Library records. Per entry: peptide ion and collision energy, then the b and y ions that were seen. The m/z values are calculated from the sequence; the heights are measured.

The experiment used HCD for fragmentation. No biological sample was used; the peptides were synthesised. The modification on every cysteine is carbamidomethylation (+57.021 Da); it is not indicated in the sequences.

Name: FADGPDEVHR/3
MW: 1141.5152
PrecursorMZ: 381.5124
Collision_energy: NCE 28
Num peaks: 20
156.593 2 y2++
175.119 27 y1+
206.127 3 y3++
219.113 21 b2+
270.648 2 y4++
312.178 42 y2+
328.162 3 y5++
334.140 3 b3+
376.688 100 y6++
391.161 4 b4+
405.199 99 y7++
411.246 40 y3+
462.712 32 y8++
498.231 14 y9++
540.289 39 y4+
603.241 2 b6+
655.316 50 y5+
752.369 16 y6+
809.390 12 y7+
924.417 2 y8+

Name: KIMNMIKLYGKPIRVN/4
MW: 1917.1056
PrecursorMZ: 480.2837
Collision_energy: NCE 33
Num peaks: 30
133.061 10 y1+
242.186 7 b2+
299.687 76 y5++
373.227 3 b3+
388.230 12 y3+
392.245 1 y7++
434.275 3 y11+++
473.777 12 y8++
486.790 1 b8++
487.270 9 b4+
501.314 24 y4+
530.319 13 y9++
559.649 7 y14+++
594.367 25 y10++
596.833 1 b10++
597.344 7 y15+++
598.367 100 y5+
618.310 12 b5+
650.909 7 y11++
660.880 6 b11++
716.429 4 y12++
726.462 1 y6+
731.394 9 b6+
765.949 1 b13++
773.450 10 y13++
783.484 7 y7+
838.971 6 y14++
859.489 1 b7+
946.547 6 y8+
1059.631 3 y9+

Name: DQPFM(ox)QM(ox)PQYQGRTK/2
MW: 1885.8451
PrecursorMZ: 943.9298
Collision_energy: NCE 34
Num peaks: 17
244.093 34 b2+
248.160 2 y2+
341.146 6 b3+
404.262 3 y3+
461.283 21 y4+
488.214 4 b4+
589.342 15 y5+
635.249 2 b5+
700.326 5 y11++
752.405 14 y6+
773.861 3 y12++
822.387 12 y13++
880.464 9 y7+
910.343 2 b7+
977.516 100 y8+
1124.552 9 y9+
1252.610 8 y10+

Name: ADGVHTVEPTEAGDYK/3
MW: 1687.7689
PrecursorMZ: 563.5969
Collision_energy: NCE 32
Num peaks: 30
147.113 28 y1+
187.071 24 b2+
244.093 15 b3+
277.134 1 y5++
291.138 2 b6++
310.176 100 y2+
340.672 2 b7++
405.193 5 b8++
425.203 6 y3+
440.706 37 y8++
453.719 5 b9++
480.220 12 b5+
482.225 31 y4+
504.243 3 b10++
553.262 52 y5+
568.765 2 b11++
581.268 18 b6+
673.815 4 y12++
680.336 27 b7+
682.304 48 y6+
723.349 3 y13++
751.860 5 y14++
783.352 33 y7+
809.379 72 b8+
880.405 38 y8+
1007.479 3 b10+
1009.447 3 y9+
1108.516 4 y10+
1136.522 2 b11+
1209.563 4 y11+

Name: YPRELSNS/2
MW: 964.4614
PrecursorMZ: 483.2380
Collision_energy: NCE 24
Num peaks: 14
106.050 31 y1+
220.093 46 y2+
261.123 7 b2+
307.125 10 y3+
373.695 14 b6++
401.706 25 y7++
417.224 19 b3+
430.717 62 b7++
546.267 9 b4+
659.351 52 b5+
705.353 18 y6+
746.383 100 b6+
802.405 50 y7+
860.426 62 b7+

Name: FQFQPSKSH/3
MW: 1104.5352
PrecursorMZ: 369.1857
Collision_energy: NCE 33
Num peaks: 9
156.077 100 y1+
243.109 47 y2+
276.134 38 b2+
278.148 13 y5++
371.204 13 y3+
423.203 3 b3+
458.236 21 y4+
555.289 65 y5+
648.314 3 b5+

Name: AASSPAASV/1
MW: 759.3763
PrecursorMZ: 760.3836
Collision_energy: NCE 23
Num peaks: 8
317.146 2 b4+
414.198 8 b5+
444.245 100 y5+
485.235 18 b6+
531.277 15 y6+
556.273 49 b7+
618.309 10 y7+
643.305 32 b8+

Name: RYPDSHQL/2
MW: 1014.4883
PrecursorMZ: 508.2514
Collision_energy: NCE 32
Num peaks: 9
132.102 5 y1+
260.160 18 y2+
320.172 7 b2+
378.675 46 b6++
442.704 79 b7++
484.251 9 y4+
532.251 82 b4+
619.283 65 b5+
756.342 100 b6+

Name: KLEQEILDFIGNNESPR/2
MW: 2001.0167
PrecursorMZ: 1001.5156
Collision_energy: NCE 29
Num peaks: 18
175.119 17 y1+
272.172 17 y2+
359.204 25 y3+
371.229 17 b3+
602.289 8 y5+
628.330 25 b5+
716.332 8 y6+
741.414 42 b6+
773.354 100 y7+
854.498 25 b7+
886.438 33 y8+
969.525 50 b8+
1033.506 67 y9+
1116.594 17 b9+
1148.533 67 y10+
1229.678 17 b10+
1261.617 67 y11+
1374.701 25 y12+

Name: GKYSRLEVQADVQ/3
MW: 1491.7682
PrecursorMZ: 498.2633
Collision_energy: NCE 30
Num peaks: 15
147.076 69 y1+
186.124 5 b2+
246.145 8 y2+
349.187 1 b3+
417.727 3 b7++
467.261 9 b8++
531.291 22 b9++
566.809 13 b10++
592.320 2 b5+
624.323 100 b11++
654.333 7 y11++
673.857 11 b12++
834.447 5 b7+
933.515 5 b8+
1247.638 8 b11+

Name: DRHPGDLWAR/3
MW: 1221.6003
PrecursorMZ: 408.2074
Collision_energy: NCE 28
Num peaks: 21
175.119 11 y1+
205.101 12 b3++
216.621 1 y3++
246.156 17 y2+
253.627 2 b4++
272.135 38 b2+
273.163 1 y4++
282.138 14 b5++
339.651 50 b6++
396.193 6 b7++
407.714 100 y7++
409.194 85 b3+
432.235 48 y3+
524.752 1 b9++
545.319 31 y4+
563.268 3 b5+
660.346 30 y5+
678.295 15 b6+
717.368 55 y6+
791.379 5 b7+
814.421 9 y7+

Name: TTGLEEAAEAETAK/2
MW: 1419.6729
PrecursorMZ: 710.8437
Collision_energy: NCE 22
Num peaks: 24
147.113 10 y1+
203.103 50 b2+
218.150 10 y2+
260.124 25 b3+
319.198 20 y3+
373.208 40 b4+
448.240 20 y4+
502.251 40 b5+
519.277 25 y5+
609.796 20 y12++
631.293 20 b6+
648.320 40 y6+
660.320 20 y13++
702.330 90 b7+
719.357 80 y7+
773.368 10 b8+
790.394 70 y8+
902.410 10 b9+
919.437 90 y9+
973.447 10 b10+
1048.479 100 y10+
1102.490 5 b11+
1161.563 10 y11+
1218.585 70 y12+